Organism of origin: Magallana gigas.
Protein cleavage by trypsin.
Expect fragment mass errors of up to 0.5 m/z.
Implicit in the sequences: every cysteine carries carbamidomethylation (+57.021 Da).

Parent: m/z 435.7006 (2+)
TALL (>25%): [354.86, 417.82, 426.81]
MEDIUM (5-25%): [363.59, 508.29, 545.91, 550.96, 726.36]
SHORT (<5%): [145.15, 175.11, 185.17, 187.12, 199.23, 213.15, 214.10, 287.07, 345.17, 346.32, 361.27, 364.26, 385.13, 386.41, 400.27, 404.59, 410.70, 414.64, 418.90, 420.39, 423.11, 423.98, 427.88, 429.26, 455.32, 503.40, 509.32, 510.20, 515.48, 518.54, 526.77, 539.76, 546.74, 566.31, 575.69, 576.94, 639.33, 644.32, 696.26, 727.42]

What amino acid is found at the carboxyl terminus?
That is arginine (R).

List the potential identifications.
GSSMFWR 99%

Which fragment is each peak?
y1+	175.11
b4-H2O+	345.17
y5-H2O++	354.86
y2+	361.27
y5++	363.59
precursor-H2O++	426.81
y3+	508.29
y3+ iso1	509.32
b5+	510.20
y4+	639.33
y5+	726.36
y5+ iso1	727.42

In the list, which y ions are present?
y1, y2, y3, y4 and y5.